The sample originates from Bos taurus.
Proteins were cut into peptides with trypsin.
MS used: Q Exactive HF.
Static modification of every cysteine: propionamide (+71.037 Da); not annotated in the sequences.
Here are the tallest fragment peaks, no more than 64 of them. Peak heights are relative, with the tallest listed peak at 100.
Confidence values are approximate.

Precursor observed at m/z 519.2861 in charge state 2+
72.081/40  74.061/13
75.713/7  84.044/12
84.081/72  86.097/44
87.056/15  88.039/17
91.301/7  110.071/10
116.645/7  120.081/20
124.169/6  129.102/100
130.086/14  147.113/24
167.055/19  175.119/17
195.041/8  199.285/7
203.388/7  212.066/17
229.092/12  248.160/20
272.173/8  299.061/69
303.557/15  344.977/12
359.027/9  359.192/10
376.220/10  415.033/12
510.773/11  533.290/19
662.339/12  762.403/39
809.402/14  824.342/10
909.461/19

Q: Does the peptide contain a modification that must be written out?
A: No modification to report.

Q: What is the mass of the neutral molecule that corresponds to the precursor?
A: From (m/z − 1.00728) × 2 we get 1036.558 Da.

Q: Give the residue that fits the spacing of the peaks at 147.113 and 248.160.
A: The peaks are 101.047 apart, matching threonine (T) with residue mass 101.048.

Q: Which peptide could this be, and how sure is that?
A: KFSDAIQTK (99%)

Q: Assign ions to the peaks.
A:
74.061	imm(T)
84.044	imm(Q-NH3)
84.081	imm(K-NH3)
86.097	imm(L/I)
88.039	imm(D)
120.081	imm(F)
129.102	y1-H2O
130.086	y1-NH3
147.113	y1
248.160	y2
359.192	y3-NH3
376.220	y3
510.773	precursor-NH3^2
662.339	b6
762.403	y7
909.461	y8